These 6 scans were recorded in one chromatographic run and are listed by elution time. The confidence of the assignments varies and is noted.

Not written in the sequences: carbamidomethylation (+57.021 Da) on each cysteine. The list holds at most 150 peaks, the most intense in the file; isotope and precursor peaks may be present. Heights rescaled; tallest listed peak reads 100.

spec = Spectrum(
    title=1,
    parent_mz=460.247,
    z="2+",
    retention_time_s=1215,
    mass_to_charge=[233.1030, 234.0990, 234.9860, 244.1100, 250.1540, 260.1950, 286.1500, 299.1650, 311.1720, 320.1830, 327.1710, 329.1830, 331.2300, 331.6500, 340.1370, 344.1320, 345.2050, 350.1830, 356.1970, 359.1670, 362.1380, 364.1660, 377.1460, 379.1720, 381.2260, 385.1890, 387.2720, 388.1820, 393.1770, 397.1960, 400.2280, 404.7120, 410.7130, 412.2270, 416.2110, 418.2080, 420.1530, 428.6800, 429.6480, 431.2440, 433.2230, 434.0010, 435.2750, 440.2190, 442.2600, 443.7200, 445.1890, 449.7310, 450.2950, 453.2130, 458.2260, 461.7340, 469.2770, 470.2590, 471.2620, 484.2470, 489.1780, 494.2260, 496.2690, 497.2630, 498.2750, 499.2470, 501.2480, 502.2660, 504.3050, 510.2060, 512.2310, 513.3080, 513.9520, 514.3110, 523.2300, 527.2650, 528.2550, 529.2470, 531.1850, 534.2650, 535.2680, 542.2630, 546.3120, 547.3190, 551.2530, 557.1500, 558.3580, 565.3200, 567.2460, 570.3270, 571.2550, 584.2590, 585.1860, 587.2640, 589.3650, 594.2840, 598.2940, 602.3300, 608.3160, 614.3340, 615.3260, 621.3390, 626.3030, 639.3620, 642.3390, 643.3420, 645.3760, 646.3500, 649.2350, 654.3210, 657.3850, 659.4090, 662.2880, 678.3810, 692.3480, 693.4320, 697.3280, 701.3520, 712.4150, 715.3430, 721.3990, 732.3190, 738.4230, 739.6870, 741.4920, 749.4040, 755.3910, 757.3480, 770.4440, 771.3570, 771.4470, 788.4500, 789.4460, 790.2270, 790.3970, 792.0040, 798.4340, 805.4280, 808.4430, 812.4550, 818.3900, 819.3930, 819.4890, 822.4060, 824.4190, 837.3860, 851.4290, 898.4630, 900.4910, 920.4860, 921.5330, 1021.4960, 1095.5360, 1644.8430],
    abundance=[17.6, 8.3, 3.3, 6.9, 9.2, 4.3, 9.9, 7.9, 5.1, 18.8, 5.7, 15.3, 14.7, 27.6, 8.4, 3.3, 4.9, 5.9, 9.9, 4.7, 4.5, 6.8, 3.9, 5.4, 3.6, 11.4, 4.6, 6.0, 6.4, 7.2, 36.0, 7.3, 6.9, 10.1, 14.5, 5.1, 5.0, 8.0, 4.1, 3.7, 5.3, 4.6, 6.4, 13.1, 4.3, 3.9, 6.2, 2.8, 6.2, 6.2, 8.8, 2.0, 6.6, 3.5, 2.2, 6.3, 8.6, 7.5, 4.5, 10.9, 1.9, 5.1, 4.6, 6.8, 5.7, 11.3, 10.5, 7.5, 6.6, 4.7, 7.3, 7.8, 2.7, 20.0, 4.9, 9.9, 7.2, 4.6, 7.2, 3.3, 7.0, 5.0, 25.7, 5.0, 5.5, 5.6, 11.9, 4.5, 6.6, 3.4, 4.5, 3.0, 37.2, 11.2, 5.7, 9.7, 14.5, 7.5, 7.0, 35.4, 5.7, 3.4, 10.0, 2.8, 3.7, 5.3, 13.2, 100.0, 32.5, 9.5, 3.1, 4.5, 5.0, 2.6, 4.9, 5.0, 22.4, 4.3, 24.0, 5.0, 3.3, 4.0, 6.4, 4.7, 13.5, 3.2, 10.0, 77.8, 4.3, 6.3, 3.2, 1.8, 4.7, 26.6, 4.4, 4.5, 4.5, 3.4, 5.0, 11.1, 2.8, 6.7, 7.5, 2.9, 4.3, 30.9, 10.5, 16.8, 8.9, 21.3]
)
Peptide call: METVQAIK, probability 98%
Modified residues: none; Molecular formula: C39H70N10O13S; Order not fixed by the main ion series: V4-Q5, I7-K8
Peak labels:
- y2, 260.1950
- int. TVQ-H2O, 311.1720
- int. TVQ, 329.1830
- y3, 331.2300
- b3-H2O, 344.1320
- b3, 362.1380
- y4-NH3, 442.2600
- int. ETVQ, 458.2260
- y5, 558.3580
- b5-H2O, 571.2550
- y6, 659.4090
- y7-H2O, 770.4440
- y7-H2O iso1, 771.4470
- y7, 788.4500

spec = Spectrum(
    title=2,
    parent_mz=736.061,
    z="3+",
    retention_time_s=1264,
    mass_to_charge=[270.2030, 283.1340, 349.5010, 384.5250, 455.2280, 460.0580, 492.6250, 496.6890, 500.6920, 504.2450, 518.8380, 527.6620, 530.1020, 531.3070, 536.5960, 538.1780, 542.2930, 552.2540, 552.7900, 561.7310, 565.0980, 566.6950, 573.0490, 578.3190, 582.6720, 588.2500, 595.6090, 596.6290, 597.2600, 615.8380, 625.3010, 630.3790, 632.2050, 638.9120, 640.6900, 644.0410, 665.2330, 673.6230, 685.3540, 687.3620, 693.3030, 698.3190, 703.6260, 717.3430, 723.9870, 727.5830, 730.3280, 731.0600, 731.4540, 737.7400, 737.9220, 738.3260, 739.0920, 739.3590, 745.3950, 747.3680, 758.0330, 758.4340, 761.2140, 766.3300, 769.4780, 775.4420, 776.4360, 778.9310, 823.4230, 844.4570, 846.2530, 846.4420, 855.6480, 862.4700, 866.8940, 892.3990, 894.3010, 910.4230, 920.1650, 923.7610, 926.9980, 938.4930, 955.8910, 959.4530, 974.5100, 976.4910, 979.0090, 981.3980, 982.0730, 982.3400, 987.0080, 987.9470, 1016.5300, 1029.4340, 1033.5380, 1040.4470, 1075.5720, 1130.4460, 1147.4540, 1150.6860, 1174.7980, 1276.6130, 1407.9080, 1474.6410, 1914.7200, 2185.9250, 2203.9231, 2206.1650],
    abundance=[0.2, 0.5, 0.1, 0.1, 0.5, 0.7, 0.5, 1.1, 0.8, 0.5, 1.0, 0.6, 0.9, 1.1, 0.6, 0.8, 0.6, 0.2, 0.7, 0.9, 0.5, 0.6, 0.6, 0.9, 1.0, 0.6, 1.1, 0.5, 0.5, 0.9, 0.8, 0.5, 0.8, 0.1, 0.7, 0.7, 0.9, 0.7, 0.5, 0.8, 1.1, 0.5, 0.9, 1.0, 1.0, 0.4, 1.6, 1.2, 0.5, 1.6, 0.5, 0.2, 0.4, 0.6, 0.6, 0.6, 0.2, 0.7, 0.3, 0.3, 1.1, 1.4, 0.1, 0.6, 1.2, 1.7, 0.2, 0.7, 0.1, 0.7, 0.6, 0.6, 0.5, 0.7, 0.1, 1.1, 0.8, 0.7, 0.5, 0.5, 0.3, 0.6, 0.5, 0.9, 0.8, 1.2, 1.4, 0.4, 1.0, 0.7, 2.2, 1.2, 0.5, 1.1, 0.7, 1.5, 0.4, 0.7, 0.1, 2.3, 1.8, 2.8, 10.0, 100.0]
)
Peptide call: RINFVQSEKAGNSGGVATGVSK, probability 60%; alternatively another sequence or form, probability 40%
Peak labels:
- b4, 531.3070
- y13++, 552.7900
- b10-H2O++, 578.3190
- b11++, 615.8380
- b5, 630.3790
- b6, 758.4340
- y9, 775.4420
- y10-H2O, 844.4570
- y10, 862.4700
- b8, 974.5100
- y11, 976.4910
- b20++, 987.0080
- y21-H2O++, 1016.5300
- y12, 1033.5380
- precursor, 2206.1650

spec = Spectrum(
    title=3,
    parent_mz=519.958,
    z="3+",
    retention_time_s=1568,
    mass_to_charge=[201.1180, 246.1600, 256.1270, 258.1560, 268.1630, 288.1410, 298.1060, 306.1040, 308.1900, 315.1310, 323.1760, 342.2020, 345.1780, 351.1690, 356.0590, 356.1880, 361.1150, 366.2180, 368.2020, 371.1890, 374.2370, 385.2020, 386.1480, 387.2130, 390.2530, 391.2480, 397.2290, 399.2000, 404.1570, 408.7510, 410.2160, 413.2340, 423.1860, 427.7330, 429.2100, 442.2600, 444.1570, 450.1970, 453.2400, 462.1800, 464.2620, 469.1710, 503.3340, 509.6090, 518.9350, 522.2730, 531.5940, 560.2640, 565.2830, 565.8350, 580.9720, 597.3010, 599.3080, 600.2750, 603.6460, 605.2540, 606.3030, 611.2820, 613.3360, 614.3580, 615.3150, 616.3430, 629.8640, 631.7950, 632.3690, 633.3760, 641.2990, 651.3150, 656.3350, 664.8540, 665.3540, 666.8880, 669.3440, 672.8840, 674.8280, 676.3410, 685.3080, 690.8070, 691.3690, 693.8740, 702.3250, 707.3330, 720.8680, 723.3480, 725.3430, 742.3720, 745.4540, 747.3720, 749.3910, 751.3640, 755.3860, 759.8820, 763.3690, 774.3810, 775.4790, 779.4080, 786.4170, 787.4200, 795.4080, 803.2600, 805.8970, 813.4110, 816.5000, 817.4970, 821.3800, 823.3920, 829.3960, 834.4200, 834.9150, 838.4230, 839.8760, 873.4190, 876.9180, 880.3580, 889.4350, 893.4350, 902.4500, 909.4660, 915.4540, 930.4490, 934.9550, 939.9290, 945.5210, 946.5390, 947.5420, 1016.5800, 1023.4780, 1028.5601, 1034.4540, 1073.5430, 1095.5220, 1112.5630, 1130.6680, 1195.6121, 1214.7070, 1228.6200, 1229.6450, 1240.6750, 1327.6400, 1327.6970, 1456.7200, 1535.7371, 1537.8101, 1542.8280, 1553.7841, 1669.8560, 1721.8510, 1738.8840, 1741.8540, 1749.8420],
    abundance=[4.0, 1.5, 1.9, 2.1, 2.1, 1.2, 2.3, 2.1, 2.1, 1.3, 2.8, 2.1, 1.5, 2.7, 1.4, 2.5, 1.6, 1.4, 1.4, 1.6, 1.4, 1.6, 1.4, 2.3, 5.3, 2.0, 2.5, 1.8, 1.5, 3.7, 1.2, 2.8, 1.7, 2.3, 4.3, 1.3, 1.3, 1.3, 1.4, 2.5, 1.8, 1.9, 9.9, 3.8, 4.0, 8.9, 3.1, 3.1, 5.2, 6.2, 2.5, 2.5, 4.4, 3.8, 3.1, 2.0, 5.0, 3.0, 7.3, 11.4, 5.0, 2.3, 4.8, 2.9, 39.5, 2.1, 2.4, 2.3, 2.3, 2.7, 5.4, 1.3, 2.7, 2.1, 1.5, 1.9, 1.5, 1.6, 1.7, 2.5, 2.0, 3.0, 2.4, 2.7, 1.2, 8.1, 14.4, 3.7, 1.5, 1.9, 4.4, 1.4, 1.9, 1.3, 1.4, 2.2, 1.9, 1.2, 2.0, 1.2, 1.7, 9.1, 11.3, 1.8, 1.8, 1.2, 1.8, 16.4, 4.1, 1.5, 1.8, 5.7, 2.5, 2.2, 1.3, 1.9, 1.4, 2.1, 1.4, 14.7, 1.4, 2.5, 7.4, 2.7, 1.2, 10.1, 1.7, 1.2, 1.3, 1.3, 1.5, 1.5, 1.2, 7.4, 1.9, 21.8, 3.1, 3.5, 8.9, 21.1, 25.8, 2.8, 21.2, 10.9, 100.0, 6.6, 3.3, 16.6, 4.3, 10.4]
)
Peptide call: GNKEIAEALEISKR, probability 99%
Modified residues: none; Molecular formula: C66H116N20O23; Order not fixed by the main ion series: G1-K3, S12-R14
Peak labels:
- y3, 390.2530
- y7++, 408.7510
- b4, 429.2100
- y8-H2O++, 464.2620
- y4, 503.3340
- b6, 613.3360
- y5-H2O, 614.3580
- y11++, 629.8640
- y5, 632.3690
- y5 iso1, 633.3760
- b7-NH3, 725.3430
- b7, 742.3720
- y6, 745.4540
- b8-H2O, 795.4080
- b8, 813.4110
- y7, 816.5000
- y7 iso1, 817.4970
- b9-NH3, 909.4660
- y8, 945.5210
- y9, 1016.5800
- y11-H2O, 1240.6750
Probably co-isolated: IVEANPEVVSHNMETVRR/4 at m/z 520.77, with b3 342.2020, y10 1228.6200, y11 1327.6970, y13 1553.7841, b16 1749.8420

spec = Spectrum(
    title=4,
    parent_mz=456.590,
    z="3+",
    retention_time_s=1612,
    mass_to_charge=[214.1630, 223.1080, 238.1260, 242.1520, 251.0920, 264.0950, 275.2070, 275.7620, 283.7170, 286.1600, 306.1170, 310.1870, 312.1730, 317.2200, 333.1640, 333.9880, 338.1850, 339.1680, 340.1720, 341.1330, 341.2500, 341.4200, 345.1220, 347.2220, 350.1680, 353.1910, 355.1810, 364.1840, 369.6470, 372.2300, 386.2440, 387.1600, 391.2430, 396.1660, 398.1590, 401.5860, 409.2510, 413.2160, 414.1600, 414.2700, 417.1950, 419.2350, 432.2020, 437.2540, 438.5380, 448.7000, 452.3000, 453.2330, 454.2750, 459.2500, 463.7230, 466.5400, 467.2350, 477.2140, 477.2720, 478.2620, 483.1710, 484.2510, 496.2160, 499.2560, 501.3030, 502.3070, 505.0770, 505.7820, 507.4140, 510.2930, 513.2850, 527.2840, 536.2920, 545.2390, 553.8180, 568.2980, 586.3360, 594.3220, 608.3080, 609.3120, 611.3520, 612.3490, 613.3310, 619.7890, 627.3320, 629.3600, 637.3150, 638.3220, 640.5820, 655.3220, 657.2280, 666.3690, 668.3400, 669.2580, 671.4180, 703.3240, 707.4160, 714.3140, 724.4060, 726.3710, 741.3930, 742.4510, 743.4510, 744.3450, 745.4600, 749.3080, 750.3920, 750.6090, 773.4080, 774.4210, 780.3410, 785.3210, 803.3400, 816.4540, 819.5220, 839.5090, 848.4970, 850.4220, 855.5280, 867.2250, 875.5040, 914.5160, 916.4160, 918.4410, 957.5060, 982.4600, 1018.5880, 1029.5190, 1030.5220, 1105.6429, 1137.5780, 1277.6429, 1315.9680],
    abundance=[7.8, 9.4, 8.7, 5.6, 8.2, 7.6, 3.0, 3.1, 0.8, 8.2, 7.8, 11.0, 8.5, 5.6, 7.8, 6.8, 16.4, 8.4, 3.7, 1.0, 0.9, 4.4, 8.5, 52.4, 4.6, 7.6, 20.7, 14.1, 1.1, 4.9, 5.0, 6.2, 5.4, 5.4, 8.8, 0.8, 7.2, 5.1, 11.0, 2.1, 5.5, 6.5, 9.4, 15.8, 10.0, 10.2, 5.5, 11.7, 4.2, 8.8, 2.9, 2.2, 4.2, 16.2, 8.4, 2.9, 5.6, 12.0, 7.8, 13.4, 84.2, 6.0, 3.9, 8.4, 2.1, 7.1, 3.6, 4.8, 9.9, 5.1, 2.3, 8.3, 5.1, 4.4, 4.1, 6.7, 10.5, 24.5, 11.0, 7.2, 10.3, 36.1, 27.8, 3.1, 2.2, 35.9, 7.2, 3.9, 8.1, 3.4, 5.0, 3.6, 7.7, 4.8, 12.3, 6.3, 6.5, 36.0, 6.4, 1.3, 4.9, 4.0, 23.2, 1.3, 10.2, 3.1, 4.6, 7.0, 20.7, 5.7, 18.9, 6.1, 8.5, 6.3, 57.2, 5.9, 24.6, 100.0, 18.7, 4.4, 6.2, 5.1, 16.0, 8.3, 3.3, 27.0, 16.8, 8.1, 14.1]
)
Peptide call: VYSYILQPEKK, probability 99%
Modified residues: none; Molecular formula: C65H102N14O18; Order not fixed by the main ion series: V1-Y2, P8-E9
Peak labels:
- y4-H2O++, 242.1520
- y2, 275.2070
- b3, 350.1680
- int. SYI, 364.1840
- y3-H2O, 386.2440
- int. SYIL, 477.2720
- y4, 501.3030
- y4 iso1, 502.3070
- b5-H2O, 608.3080
- y5-H2O, 611.3520
- y5, 629.3600
- y6, 742.4510
- y6 iso1, 743.4510
- b7-NH3, 850.4220
- y7, 855.5280
- y8, 1018.5880
- y9, 1105.6429

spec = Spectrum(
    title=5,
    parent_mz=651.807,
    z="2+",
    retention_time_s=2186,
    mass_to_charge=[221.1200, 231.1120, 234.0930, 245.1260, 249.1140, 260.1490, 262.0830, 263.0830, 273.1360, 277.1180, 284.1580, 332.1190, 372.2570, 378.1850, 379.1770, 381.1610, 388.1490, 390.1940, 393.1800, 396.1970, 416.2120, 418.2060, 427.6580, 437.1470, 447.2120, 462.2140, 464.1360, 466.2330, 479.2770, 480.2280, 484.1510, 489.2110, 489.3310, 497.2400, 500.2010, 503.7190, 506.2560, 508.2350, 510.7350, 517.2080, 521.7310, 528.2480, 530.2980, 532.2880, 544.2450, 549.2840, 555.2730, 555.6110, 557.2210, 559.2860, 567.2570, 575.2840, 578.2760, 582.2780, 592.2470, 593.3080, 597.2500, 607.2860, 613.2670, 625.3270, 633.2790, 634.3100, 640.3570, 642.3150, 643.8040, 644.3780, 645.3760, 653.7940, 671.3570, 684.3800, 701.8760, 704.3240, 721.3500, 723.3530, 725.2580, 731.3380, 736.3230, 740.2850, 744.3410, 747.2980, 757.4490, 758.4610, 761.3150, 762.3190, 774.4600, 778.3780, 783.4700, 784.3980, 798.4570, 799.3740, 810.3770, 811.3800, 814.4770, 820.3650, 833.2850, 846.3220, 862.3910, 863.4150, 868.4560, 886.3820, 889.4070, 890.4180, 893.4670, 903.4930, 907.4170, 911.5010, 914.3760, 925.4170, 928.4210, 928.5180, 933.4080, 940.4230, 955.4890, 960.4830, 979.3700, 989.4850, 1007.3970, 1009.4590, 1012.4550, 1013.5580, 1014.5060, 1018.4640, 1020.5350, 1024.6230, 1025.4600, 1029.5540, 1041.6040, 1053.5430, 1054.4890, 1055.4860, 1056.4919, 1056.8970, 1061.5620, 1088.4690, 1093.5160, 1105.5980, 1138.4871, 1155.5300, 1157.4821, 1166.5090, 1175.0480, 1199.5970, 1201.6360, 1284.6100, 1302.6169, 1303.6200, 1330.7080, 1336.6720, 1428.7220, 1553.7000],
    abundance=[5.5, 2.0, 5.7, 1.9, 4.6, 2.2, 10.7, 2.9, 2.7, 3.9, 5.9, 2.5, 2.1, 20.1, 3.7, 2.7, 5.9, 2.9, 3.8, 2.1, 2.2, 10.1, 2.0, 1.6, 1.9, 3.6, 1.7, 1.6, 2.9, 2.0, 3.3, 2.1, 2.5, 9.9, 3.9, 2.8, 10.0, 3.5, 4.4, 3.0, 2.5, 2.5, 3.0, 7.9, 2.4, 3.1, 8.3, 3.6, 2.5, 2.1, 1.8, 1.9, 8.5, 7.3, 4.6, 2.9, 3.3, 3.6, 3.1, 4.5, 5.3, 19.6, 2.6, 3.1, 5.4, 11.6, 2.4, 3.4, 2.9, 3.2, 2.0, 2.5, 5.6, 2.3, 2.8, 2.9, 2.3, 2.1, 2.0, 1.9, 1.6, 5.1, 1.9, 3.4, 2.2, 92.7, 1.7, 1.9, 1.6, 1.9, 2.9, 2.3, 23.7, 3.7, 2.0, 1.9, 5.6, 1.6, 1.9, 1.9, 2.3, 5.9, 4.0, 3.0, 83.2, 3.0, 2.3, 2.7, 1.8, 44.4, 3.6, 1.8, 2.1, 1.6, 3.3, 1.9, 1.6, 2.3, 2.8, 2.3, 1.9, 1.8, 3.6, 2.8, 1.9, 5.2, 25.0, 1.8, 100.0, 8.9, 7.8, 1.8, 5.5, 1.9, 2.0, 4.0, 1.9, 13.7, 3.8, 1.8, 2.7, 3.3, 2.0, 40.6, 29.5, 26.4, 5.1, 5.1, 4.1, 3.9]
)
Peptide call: FTFEGSQDLMK, probability 99%
Modified residues: none; Molecular formula: C58H87N13O19S; Order not fixed by the main ion series: D8-L9, M10-K11
Peak labels:
- b2-H2O, 231.1120
- b3-H2O, 378.1850
- b3, 396.1970
- y4, 506.2560
- y10++, 578.2760
- y5, 634.3100
- y6-NH3, 704.3240
- y6, 721.3500
- y7, 778.3780
- y8-H2O, 889.4070
- y8, 907.4170
- b9, 1025.4600
- y9, 1054.4890
- y9 iso1, 1055.4860
- y9 iso2, 1056.4919
- b10-H2O, 1138.4871
- y10, 1155.5300
Probably co-isolated: TCLNGLLIQDR/2 at m/z 651.85, with b2 262.0830, y3 418.2060, b4 489.2110, y7 814.4770, y8 928.5180, y9 1041.6040, y10 1201.6360

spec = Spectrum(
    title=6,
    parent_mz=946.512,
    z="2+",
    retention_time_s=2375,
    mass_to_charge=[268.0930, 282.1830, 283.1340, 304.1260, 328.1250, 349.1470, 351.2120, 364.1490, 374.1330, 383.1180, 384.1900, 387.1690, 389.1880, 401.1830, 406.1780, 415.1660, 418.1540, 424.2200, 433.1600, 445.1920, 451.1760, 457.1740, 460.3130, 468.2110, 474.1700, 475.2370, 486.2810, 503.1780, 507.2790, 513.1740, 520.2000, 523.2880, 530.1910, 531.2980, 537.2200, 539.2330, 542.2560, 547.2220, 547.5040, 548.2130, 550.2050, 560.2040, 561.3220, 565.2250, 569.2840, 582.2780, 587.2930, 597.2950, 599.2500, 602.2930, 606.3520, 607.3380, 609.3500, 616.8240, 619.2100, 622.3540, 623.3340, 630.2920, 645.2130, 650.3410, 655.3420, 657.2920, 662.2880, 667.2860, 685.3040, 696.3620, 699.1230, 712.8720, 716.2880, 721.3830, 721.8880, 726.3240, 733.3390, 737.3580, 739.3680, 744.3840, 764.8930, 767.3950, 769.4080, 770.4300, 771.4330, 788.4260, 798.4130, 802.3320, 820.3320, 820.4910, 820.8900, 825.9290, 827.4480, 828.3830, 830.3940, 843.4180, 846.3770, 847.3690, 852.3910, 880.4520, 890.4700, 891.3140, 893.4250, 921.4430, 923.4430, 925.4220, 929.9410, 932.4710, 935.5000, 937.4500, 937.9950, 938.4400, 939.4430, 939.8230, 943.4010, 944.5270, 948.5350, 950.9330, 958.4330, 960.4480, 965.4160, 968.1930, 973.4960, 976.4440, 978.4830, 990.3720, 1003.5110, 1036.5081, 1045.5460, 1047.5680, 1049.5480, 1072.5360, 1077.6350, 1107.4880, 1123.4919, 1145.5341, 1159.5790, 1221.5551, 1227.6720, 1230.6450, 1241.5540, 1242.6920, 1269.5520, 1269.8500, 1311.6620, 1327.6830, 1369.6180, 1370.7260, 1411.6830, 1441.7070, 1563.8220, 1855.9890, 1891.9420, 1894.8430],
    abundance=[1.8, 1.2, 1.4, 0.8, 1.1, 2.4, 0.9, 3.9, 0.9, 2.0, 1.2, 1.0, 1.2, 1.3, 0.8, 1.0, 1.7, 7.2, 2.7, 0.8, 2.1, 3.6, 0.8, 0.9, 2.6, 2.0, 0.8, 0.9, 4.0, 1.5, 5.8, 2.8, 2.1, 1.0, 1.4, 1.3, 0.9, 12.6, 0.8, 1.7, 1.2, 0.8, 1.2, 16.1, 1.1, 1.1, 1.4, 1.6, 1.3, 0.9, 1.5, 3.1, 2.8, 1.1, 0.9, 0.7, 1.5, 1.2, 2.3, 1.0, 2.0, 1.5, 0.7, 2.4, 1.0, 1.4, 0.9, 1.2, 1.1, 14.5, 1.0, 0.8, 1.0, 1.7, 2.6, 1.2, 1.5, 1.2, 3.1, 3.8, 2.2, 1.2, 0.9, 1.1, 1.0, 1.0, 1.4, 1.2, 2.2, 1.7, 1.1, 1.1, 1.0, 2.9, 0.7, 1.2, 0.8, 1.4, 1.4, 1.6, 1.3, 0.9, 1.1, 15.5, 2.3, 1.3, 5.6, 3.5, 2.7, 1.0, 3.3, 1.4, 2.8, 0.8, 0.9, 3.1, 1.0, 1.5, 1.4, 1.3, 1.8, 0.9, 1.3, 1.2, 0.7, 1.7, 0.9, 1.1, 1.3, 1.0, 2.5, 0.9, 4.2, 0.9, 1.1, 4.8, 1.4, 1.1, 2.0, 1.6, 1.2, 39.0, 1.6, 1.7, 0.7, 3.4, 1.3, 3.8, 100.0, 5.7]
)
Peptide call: LQSGTTNLEQVVVVGYGK, probability 90%
Modified residues: none; Molecular formula: C83H138N22O28; Order not fixed by the main ion series: L1-Q2, G4-E9, G15-K18
Peak labels:
- y4, 424.2200
- y5, 523.2880
- y6, 622.3540
- b7-NH3, 685.3040
- y8, 820.4910
- y16++, 825.9290
- precursor-NH3++, 937.9950
- y9, 948.5350
- b10, 1072.5360
- y15, 1563.8220

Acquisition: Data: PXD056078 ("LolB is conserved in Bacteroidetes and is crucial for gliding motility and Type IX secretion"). Species of origin: Flavobacterium johnsoniae. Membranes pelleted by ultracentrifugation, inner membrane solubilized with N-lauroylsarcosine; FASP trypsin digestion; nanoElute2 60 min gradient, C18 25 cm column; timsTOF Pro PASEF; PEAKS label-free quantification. Digest: trypsin. The experiment used timsTOF Pro as its mass spectrometer.